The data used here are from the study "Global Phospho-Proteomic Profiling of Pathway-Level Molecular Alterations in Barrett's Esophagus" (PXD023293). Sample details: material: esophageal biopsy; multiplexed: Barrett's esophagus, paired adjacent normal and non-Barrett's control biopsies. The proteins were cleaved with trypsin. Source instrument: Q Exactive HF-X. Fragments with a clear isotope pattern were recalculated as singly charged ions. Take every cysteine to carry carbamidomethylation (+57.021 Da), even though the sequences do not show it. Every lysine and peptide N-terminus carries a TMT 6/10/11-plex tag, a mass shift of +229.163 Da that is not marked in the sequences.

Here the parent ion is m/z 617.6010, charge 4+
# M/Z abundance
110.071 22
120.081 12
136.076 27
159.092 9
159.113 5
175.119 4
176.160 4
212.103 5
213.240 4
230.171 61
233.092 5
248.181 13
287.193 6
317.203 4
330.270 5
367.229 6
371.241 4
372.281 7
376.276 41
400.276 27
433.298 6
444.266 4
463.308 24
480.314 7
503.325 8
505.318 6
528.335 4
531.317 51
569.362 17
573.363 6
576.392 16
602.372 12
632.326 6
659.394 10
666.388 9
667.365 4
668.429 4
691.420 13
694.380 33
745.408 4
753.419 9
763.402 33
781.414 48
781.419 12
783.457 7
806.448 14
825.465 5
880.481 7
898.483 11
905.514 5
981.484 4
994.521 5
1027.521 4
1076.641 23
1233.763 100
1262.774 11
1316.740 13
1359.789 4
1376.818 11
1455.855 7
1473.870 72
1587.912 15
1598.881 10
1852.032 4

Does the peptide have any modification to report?
No modifications to list.

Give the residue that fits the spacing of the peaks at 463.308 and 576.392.
The observed gap, 113.084, agrees with the residue mass of leucine or isoleucine (L/I), 113.084.

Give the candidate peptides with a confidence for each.
GLMYSVNPNKVDDLSK
Est. probability: 0.99

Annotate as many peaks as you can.
Imm-Y 136.076 | internal NP 212.103 | tag ion 230.171 | b1 287.193 | a2 372.281 | y1 376.276 | b2 400.276 | y2 463.308 | a3 503.325 | b3 531.317 | internal PNK 569.362 | y3 576.392 | a4 666.388 | internal PNKV 668.429 | y4 691.420 | b4 694.380 | a5 753.419 | b5-18 763.402 | b5 781.414 | internal PNKVD 783.457 | y5 806.448 | b6 880.481 | internal PNKVDD 898.483 | y6 905.514 | b7 994.521 | y7 1262.774 | y8-17 1359.789 | y8 1376.818 | y9-18 1455.855 | y9 1473.870 | y10 1587.912

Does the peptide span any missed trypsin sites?
1 altogether: after K10.